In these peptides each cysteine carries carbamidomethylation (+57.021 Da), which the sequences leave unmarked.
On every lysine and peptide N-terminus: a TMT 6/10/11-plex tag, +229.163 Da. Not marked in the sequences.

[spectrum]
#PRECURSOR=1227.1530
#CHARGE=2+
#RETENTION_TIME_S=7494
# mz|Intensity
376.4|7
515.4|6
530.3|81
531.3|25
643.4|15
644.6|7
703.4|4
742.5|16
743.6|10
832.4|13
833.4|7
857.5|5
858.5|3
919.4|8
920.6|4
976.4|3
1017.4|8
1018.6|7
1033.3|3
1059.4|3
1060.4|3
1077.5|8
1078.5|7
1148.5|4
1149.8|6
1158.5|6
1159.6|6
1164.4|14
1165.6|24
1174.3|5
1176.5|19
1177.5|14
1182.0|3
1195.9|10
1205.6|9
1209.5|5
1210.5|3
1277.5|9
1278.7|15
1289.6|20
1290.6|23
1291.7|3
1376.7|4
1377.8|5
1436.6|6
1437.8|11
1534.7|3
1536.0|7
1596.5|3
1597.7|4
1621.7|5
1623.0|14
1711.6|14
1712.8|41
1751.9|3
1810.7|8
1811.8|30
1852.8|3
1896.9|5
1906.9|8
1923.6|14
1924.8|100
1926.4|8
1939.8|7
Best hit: VGESTESGTVIFCDVLPGK (0.99)
Mods: only the fixed ones
Molecular formula: C102[13C]8H179N23[15N]2O35S
Precursor mass error: -0.4 ppm
Matched intensity: 49%
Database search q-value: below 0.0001
From protein: Ubiquitin carboxyl-terminal hydrolase CYLD (Cyld, Q80TQ2)
Residues: 240-258
Measured neutral mass: 2452.291 Da
Stretches of unproven order: V1-E3, S4-T5, P17-G18
Fragment assignments: 376.4 y1; 515.4 b3; 530.3 y3; 531.3 y3 isotope; 643.4 y4; 644.6 y4 isotope; 703.4 b5; 742.5 y5; 743.6 y5 isotope; 832.4 b6; 833.4 b6 isotope; 857.5 y6; 858.5 y6 isotope; 919.4 b7; 920.6 b7 isotope; 976.4 b8; 1017.4 y7; 1059.4 b9-H2O; 1077.5 b9; 1078.5 b9 isotope; 1148.5 a10; 1158.5 b10-H2O; 1164.4 y8; 1176.5 b10; 1177.5 b10 isotope; 1277.5 y9; 1289.6 b11; 1376.7 y10; 1436.6 b12; 1534.7 y12; 1621.7 y13; 1711.6 b14; 1906.9 b16-NH3

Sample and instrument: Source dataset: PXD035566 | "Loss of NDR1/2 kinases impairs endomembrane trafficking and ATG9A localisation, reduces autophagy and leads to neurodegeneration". Material from Mus musculus was analysed. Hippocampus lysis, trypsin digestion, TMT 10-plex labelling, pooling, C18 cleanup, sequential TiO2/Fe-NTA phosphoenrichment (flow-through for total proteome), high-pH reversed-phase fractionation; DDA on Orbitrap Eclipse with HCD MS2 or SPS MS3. Sample conditions: strain: C57BL/6J background; material: hippocampus; time: postnatal day 20; extract: total proteome (phospho-enrichment flow-through), high-pH reversed-phase fraction; tmt mix: 5 control and 5 Ndr1/2 double knockout hippocampi; fraction: high-pH fraction 4. Digestion enzyme: trypsin. Acquisition details: instrument Orbitrap Eclipse, fragmentation CID. Fragment tolerance: 0.5 m/z.